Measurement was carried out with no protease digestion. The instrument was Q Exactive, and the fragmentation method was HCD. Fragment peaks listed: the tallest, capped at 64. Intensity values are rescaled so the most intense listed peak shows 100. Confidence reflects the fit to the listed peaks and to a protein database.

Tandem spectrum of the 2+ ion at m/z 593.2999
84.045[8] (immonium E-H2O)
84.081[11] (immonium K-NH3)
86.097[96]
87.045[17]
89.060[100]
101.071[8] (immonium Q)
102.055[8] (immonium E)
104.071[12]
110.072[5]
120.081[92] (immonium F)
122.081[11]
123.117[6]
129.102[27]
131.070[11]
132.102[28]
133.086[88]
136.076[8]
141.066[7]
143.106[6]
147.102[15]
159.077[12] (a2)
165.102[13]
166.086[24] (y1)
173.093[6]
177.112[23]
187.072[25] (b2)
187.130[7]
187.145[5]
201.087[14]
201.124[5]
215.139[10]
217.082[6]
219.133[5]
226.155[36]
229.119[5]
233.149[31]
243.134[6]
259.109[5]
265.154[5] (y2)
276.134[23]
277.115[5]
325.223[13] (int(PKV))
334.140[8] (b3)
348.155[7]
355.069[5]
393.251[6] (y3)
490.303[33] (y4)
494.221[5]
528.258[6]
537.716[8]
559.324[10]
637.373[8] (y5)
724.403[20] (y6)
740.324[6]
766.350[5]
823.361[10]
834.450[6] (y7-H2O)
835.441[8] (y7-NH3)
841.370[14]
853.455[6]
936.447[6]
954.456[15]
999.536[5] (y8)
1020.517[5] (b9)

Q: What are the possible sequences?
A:
#1 GEFQSFPKVF (very high, 99%)

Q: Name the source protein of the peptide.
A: Mitochondrial nicotinamide adenine dinucleotide transporter SLC25A51 (SLC25A51, Q9H1U9), residues 245 to 254 (other genes whose proteins hold it: 1).